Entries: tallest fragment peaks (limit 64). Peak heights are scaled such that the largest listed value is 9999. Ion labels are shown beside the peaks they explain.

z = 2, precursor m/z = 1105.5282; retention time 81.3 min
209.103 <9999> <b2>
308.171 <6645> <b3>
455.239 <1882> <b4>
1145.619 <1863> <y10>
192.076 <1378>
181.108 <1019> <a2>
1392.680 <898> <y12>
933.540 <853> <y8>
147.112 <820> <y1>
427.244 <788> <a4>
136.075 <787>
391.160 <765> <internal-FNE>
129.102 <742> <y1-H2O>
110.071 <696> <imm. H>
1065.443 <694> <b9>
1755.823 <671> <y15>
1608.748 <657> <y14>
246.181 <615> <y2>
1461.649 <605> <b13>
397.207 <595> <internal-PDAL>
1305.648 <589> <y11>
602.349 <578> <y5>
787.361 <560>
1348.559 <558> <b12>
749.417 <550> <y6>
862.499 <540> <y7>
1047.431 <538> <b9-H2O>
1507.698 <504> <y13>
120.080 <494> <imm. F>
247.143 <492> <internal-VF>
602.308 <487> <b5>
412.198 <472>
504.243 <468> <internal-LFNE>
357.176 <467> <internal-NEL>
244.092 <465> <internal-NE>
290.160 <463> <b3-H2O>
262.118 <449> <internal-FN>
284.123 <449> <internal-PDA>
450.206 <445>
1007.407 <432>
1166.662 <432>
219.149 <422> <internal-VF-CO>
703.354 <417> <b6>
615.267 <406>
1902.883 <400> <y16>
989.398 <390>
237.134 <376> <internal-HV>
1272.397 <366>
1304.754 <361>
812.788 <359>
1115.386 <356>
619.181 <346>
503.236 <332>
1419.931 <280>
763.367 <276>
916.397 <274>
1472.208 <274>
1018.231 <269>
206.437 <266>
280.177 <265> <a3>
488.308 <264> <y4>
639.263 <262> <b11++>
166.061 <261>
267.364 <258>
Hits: {"AHVFFTDSC[Carbamidomethyl]PDALFNELVK": "99%"}
Molecular formula: C101H148N24O30S; Monoisotopic mass: 2209.0514 Da; Error: -4.3 ppm; Source protein: Syntaxin-binding protein 1 (STXBP1, P61764); Observed mass: 2209.042 Da

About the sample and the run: The biological source of the sample is Homo sapiens. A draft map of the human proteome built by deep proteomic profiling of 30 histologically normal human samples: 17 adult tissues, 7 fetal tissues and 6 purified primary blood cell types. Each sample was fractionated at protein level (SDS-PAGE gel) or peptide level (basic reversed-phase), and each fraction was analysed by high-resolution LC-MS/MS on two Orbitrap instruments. Recorded for this sample: clinical group: histologically normal; time: adult; material: frontal cortex; extract: basic reversed-phase peptide fractionation; method: basic reversed-phase fractionation, LTQ Orbitrap Elite; fraction: 06. Fragmentation used: HCD.